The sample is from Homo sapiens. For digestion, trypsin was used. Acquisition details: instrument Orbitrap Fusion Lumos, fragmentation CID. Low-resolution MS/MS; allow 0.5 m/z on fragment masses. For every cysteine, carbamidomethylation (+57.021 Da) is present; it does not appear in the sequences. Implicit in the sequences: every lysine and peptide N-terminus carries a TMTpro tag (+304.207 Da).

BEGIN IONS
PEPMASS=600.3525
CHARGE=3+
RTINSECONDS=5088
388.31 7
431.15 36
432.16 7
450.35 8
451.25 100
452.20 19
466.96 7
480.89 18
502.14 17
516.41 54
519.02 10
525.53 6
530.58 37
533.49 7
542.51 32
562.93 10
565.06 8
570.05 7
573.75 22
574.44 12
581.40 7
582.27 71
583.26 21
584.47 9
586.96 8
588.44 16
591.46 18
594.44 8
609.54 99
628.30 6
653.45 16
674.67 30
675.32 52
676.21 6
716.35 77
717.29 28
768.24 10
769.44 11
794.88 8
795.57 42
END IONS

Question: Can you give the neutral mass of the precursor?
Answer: (m/z − 1.00728) × 3 = 1798.036 Da.

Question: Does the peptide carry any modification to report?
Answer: Nope.

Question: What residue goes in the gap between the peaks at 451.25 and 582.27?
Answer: They sit 131.02 apart, and that matches methionine (M) (residue mass 131.04).

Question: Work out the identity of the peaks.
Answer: 451.25 -> y1 | 452.20 -> y1 isotope | 480.89 -> b6(2+) | 516.41 -> b7(2+) | 542.51 -> y7(2+) | 573.75 -> b8(2+) | 582.27 -> y2 | 583.26 -> y2 isotope | 588.44 -> b3 | 594.44 -> p-H2O(3+) | 609.54 -> b9(2+) | 653.45 -> y3 | 675.32 -> b10(2+) | 716.35 -> b4 | 717.29 -> b4 isotope | 768.24 -> y4

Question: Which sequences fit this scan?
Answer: GLLQPFADAMK (firm)

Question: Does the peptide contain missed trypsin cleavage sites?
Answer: None were missed.